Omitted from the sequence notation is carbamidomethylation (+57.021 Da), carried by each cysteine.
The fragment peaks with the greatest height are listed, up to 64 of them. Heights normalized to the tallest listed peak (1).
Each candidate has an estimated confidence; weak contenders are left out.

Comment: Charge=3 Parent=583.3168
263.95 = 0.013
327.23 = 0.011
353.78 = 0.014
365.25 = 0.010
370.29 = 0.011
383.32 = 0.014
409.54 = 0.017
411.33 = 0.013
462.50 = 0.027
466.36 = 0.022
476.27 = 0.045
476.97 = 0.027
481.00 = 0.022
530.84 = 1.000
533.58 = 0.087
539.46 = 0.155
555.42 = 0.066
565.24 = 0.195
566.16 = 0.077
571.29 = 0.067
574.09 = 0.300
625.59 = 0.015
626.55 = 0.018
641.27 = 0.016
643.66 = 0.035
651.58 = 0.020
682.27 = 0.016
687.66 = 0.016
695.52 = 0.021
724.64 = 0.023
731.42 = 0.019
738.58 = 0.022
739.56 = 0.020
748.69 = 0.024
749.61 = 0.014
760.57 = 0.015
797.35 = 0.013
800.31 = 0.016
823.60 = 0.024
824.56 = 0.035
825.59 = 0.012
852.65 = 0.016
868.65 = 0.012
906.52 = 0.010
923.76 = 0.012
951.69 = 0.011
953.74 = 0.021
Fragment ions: 574.09 -> y5 | 824.56 -> y7 | 476.97 -> y8^2 | 555.42 -> b5 | 530.84 -> b9^2 | 825.59 -> y7 M+1
Best match: [Delta:H(2)C(2)]-AEAEQLKQHIIDAQK
How sure: very low, 30%
Alternatives: none

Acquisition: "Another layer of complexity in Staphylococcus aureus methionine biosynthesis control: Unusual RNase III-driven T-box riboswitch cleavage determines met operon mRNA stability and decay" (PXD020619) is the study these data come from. Source species: Staphylococcus aureus subsp. aureus str. Newman. The sample: strain: Newman; material: cells; medium: chemically defined medium without methionine; treatment: methionine addition after methionine deprivation; dose: 10 mM methionine. Digestion protease: trypsin. The fragment scans are low resolution (about ±0.5 m/z).